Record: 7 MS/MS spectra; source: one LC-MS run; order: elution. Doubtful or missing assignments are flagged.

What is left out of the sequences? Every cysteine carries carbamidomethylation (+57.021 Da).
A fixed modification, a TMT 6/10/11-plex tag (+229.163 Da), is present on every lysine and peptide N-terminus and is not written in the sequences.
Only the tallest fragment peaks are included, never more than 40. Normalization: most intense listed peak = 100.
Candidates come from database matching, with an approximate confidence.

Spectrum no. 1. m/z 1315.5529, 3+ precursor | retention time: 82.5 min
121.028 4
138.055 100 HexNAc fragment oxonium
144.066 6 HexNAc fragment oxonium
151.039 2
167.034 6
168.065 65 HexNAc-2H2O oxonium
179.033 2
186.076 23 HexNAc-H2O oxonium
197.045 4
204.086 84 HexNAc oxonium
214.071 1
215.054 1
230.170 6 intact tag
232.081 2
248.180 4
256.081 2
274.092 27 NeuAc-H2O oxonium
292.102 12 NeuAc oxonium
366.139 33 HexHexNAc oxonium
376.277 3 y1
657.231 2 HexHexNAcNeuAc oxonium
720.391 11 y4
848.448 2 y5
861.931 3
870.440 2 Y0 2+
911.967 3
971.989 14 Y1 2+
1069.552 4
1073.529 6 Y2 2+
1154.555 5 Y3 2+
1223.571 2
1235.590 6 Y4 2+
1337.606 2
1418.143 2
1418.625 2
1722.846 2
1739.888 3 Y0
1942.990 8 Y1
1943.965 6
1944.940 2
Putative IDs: {"FGN(+2204.77)WSAQPSCK": "90%"}
Formula: C156[13C]8H256N24[15N]2O82S
Monoisotopic mass: 3943.6591 Da

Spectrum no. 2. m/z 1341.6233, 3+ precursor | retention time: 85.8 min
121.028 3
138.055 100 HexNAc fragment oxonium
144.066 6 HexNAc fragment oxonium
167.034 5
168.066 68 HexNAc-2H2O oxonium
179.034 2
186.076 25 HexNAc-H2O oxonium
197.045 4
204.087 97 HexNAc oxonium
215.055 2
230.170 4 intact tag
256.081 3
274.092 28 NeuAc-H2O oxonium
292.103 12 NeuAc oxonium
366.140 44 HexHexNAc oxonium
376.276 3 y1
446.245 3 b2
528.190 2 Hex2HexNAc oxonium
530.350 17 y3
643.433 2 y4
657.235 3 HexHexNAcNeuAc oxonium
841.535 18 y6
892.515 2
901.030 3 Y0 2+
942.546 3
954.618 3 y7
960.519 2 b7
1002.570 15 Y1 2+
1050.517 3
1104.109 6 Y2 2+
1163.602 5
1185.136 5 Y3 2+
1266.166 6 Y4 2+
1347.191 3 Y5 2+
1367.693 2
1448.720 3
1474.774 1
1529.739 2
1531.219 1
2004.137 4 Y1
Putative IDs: {"TDNSTVIPTLPGK with an N-glycan of about 2222 Da, composition not settled": "90%"}

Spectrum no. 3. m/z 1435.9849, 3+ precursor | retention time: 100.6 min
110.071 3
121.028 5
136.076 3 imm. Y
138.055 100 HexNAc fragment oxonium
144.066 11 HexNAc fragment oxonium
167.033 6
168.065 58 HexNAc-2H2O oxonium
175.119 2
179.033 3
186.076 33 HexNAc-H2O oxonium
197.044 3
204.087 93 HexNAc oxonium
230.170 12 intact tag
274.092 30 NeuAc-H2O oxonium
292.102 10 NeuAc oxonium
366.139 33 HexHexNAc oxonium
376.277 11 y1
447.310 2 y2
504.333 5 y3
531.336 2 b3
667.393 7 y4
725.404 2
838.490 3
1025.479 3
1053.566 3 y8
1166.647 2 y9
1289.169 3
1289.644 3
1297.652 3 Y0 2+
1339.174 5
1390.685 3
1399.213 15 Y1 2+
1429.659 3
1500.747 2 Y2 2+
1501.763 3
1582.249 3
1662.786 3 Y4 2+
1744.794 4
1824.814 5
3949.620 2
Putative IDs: {"SLTFN(+1710.60)ETYQDISEAVYGAK at M+1": "90%"}
Formula: C176[13C]8H288N28[15N]2O86
Monoisotopic mass: 4303.9294 Da

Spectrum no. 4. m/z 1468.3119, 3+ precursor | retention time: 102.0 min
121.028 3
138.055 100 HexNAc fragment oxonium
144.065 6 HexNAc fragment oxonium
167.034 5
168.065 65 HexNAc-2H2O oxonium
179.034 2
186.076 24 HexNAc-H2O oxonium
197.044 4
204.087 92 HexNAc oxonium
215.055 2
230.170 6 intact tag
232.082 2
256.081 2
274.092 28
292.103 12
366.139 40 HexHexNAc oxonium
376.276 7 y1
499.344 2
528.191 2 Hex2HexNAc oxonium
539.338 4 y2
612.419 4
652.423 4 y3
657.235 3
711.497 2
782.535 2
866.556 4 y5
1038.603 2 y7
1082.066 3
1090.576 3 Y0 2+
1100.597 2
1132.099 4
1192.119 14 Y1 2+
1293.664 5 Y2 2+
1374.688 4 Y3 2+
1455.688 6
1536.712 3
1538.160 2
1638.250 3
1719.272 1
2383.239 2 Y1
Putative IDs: {"NNCTYFLGDTILYK carrying about 2223 Da of N-glycan of unsettled composition": "90%"}

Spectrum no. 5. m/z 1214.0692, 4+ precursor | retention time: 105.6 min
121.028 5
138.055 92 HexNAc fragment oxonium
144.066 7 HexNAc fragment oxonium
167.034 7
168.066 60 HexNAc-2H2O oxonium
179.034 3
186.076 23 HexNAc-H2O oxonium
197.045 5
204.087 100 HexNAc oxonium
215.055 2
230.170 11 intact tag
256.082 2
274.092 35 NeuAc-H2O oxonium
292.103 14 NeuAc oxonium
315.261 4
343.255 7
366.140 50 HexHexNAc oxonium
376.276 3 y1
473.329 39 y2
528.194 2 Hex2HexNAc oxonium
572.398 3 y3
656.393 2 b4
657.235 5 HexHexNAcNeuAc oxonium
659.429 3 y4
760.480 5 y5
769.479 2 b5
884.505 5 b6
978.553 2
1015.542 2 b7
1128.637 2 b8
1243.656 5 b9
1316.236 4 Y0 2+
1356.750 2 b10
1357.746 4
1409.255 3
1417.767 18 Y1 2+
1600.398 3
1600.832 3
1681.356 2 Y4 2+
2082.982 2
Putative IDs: {"GLQQLDMLDLSNNSLTSVPK with an N-glycan of about 2222 Da, composition not settled": "90%"}

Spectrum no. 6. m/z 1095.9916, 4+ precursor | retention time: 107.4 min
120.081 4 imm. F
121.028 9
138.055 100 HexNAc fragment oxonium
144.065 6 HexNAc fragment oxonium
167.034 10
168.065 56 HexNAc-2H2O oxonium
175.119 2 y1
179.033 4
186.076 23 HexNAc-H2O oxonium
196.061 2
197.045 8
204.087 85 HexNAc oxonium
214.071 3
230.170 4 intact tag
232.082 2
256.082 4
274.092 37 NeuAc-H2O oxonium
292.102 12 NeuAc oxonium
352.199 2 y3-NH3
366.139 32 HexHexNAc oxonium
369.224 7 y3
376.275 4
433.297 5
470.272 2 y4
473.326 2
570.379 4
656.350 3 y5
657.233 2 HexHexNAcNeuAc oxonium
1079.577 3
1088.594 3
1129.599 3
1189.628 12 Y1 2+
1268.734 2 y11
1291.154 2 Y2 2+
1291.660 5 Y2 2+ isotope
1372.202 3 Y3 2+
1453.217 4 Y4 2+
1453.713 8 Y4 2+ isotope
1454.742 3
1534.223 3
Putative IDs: {"FAN(+2204.77)ETDSTVLVIWTPPR at M+1": "90%"}
Formula: C181[13C]4H292N29[15N]O90
Monoisotopic mass: 4378.9299 Da

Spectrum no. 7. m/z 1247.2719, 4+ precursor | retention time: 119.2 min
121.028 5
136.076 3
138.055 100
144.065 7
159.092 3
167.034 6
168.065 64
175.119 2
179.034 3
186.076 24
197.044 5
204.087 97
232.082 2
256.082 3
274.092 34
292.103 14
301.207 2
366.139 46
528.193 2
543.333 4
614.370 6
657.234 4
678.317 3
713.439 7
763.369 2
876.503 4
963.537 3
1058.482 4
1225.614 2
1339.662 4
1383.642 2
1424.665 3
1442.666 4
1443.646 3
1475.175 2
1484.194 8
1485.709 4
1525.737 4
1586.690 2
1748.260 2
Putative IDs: unassigned

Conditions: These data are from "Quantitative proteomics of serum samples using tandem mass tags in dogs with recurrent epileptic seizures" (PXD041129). The sample originates from Canis lupus. Recorded for this sample: material: serum. The digesting enzyme was trypsin. The peptides were measured on Q Exactive.